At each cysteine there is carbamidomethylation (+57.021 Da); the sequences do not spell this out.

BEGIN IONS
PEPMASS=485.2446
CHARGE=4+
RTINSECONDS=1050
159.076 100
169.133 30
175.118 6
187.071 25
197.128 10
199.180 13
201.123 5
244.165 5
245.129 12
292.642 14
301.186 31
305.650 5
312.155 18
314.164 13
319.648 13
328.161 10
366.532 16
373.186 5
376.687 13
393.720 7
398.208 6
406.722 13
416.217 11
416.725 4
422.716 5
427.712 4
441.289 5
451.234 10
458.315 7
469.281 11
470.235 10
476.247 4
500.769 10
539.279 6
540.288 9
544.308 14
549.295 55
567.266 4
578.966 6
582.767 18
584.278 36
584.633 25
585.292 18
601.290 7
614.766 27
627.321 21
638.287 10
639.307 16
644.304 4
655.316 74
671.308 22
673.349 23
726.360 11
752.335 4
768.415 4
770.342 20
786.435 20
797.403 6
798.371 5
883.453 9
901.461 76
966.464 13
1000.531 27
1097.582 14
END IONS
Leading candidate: DAPRTDNAPVDLEKDGPK
Conf.: 98%
Modified residues: none
Elemental formula: C81H132N24O31
Theoretical neutral mass: 1936.9490 Da
Share of listed intensity explained: 68%
Order not fixed by the main ion series: D1-A2, P3-N7, P17-K18
Fragment assignments: a2 (159.076); PV-CO internal (169.133); b2 (187.071); PV internal (197.128); y2 (244.165); y3 (301.186); PVD internal (312.155); b6-H2O(2+) (319.648); y10(3+) (366.532); y7(2+) (393.720); y4 (416.217); y8(2+) (451.234); PRTD internal (470.235); y9(2+) (500.769); y10-H2O(2+) (540.288); y5 (544.308); y10(2+) (549.295); PRTDN internal (584.278); y16(3+) (584.633); b6-H2O (638.287); PRTDNA internal (655.316); y6 (673.349); b7-H2O (752.335); b7 (770.342); y7 (786.435); y8-H2O (883.453); y8 (901.461); y9 (1000.531); y10 (1097.582)

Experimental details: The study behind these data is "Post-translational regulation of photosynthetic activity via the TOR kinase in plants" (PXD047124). Sample: Nicotiana benthamiana. The sample: material: leaf. Digestion of the proteins employed trypsin. The measurements used Q Exactive as the mass spectrometer and HCD for fragmentation.